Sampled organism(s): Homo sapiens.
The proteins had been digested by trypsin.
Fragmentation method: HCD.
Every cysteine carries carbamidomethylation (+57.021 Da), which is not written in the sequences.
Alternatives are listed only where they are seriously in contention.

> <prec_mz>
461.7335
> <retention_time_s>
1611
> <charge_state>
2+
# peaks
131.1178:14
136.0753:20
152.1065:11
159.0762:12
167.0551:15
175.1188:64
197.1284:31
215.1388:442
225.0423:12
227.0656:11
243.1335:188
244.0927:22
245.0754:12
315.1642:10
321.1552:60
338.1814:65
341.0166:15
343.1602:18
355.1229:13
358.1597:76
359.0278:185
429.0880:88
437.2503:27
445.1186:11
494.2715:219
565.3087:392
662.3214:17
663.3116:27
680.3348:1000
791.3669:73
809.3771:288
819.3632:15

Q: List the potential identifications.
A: LQ(deam)DAGVYR [0.99]

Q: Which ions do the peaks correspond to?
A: 136.0753 = immonium Y | 175.1188 = y1 | 215.1388 = a2 | 243.1335 = b2 | 244.0927 = int(DAG) | 245.0754 = int(Q(deam)D) | 321.1552 = y2-NH3 | 338.1814 = y2 | 343.1602 = int(DAGV) | 358.1597 = b3 | 437.2503 = y3 | 494.2715 = y4 | 565.3087 = y5 | 662.3214 = y6-H2O | 663.3116 = y6-NH3 | 680.3348 = y6 | 791.3669 = y7-H2O | 809.3771 = y7

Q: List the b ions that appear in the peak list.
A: b2 and b3.

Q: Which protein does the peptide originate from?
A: Programmed cell death 1 ligand 1 (CD274, Q9NZQ7), residues 106 to 113.

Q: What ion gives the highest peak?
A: The peak at m/z 680.3348 is y6: the last 6 residues (DAGVYR), charge 1+.